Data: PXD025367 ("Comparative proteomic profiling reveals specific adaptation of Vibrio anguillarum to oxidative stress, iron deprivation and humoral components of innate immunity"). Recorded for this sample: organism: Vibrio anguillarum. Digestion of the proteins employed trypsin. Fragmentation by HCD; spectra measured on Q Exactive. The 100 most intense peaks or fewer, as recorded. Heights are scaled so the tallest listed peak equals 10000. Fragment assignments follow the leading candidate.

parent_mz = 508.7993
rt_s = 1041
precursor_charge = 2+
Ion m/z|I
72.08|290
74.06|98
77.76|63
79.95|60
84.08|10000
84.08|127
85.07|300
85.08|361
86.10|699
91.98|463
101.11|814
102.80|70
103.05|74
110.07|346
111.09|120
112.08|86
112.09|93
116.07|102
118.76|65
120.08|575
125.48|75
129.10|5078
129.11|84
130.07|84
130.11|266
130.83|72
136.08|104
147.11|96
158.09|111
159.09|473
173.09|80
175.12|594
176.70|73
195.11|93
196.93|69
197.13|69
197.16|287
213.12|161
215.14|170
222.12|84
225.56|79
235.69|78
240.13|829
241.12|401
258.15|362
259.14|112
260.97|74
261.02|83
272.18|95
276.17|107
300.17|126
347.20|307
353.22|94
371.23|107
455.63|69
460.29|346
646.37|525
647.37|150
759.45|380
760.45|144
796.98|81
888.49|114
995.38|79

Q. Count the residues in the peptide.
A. Length: 8 residues.

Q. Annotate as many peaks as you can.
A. 175.12 -> y1; 276.17 -> y2; 347.20 -> y3; 460.29 -> y4; 646.37 -> y5; 759.45 -> y6; 888.49 -> y7; 258.15 -> b2; 371.23 -> b3; 158.09 -> y1-NH3; 259.14 -> y2-NH3; 240.13 -> b2-H2O; 241.12 -> b2-NH3; 353.22 -> b3-H2O; 101.11 -> a1; 74.06 -> imm. T; 84.08 -> imm. K-NH3; 86.10 -> imm. L/I; 112.09 -> imm. R-NH3; 159.09 -> imm. W; 85.08 -> imm. K-NH3 M+1; 647.37 -> y5 M+1; 760.45 -> y6 M+1

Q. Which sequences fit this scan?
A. KEIWLATR
Estimated confidence: 99%

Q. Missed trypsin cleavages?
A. Yes: after K1 (1 in all).